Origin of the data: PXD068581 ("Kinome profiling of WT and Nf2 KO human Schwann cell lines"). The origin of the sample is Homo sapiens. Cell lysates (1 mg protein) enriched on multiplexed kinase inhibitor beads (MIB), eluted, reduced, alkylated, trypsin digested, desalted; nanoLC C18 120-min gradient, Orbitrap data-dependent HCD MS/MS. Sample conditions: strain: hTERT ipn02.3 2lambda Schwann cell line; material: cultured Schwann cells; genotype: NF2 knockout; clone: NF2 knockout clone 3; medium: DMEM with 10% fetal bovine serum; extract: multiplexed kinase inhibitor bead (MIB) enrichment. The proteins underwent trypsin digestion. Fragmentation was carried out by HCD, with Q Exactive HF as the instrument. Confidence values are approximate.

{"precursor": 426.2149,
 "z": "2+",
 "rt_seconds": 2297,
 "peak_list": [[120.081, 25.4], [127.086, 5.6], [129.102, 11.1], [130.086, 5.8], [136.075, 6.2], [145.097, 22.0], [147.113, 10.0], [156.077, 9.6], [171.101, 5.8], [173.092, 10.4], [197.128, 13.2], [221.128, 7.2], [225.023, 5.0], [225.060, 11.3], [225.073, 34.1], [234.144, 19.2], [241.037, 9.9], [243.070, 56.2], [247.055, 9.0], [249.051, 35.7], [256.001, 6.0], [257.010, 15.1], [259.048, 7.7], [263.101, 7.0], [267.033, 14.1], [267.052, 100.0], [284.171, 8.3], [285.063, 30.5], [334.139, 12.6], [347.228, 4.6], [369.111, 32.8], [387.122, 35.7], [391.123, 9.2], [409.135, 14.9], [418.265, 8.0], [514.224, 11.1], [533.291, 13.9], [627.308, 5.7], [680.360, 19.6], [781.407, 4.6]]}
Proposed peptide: [-17.0265]-QLLDDHK (90%)
Mods: cyclisation to pyroglutamate on the N-terminus | Elemental formula: C37H58N10O13 | Monoisotopic mass: 850.4185 Da | Precursor error: -3.8 ppm | Intensity explained: 10% | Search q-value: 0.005 | Precursor neutral mass: 850.415 Da | Order not shown by the fragments: Q1-L2
Matched peaks: 147.113 -> y1 | 284.171 -> y2 | 514.224 -> y4 | 627.308 -> y5 | 129.102 -> y1-18 | 130.086 -> y1-17 | 197.128 -> a2
Looks chimeric with: ATFDAISK [z=2] - 173.092 -> b2 | 234.144 -> y2 | 347.228 -> y3 | 418.265 -> y4 | 533.291 -> y5 | 680.360 -> y6 | 781.407 -> y7